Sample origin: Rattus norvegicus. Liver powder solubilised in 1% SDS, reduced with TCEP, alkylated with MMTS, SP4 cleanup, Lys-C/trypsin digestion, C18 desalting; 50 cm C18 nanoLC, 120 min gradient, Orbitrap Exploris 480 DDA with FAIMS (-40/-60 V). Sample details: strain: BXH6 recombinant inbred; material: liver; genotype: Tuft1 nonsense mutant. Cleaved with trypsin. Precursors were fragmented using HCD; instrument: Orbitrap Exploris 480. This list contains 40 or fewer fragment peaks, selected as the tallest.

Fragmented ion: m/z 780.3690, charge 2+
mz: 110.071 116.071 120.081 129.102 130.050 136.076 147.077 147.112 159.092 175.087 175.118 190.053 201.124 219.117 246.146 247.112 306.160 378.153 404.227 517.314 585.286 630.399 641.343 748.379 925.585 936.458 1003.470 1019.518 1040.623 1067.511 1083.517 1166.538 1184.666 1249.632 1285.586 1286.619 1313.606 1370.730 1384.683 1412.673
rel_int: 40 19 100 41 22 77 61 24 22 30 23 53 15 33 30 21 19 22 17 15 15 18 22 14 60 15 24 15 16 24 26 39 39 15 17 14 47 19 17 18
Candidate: M[+15.9949]VMVFDM[+15.9949]EGLSLR 0.98
Mods: oxidation on M1 and oxidation on M7 | Precursor error: +2.6 ppm | Precursor neutral mass: 1558.723 Da | Residues whose order the peaks leave open: D6-L12
What each peak is:
* 175.12 = y(1)+
* 936.46 = y(8)+
* 1083.52 = y(9)+
* 1313.61 = y(11)+
* 1412.67 = y(12)+
* 247.11 = b(2)+
* 378.15 = b(3)+
* 1019.52 = y(9)-CH4SO+
* 1249.63 = y(11)-CH4SO+
* 219.12 = a(2)+
* 120.08 = immonium F